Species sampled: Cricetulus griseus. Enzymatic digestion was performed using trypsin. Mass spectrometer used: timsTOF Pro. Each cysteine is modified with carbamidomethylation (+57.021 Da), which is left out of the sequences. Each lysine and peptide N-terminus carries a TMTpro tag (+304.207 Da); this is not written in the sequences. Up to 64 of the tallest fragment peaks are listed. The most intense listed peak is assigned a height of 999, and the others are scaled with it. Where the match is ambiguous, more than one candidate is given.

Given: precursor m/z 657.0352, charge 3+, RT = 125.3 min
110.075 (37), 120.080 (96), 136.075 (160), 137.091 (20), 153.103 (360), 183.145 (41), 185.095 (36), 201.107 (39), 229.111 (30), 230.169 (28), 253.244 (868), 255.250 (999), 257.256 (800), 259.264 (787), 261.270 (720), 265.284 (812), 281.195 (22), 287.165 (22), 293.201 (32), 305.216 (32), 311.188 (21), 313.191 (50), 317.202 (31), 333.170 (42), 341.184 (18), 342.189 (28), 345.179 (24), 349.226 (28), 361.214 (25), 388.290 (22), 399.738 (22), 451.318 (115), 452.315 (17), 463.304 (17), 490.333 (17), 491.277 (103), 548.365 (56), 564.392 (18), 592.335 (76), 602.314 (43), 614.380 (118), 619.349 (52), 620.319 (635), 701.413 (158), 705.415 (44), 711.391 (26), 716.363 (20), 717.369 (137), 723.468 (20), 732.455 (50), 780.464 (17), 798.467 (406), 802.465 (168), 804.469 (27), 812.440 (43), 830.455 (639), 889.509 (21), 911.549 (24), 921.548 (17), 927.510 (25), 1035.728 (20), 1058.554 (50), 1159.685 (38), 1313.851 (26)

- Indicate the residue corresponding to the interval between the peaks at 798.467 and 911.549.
  For a gap of 113.082, the match is leucine or isoleucine (L/I), with residue mass 113.084.

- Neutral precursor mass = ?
  1968.084 Da. Working: subtract the proton mass 1.00728 from the m/z, then multiply by 3.

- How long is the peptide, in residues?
  Residues: 12.

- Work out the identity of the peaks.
  451.318  y1 +K
614.380  y2 +Y
701.413  y3 +S
798.467  y4 +P
399.738  y4 2+
911.549  y5 +L
491.277  b2 +GE
620.319  b3 +E
717.369  b4 +P
830.455  b5 +L
927.510  b6 +P
1058.554  b7 +M
602.314  b3-H2O
812.440  b5-H2O
802.465  a5
136.075  immonium Y
305.216  intact tag

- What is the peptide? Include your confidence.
  GEEPLPMLPSYK
Reliability: high

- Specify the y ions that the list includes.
  y1, y2, y3, y4 and y5.

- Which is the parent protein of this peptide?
  DNA topoisomerase 2-alpha (TOP2A, P41515), residues 881 to 892.

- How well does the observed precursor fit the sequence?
  That is an error of -2.5 ppm, since the calculated m/z is 657.0369.

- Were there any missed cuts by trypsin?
  None present.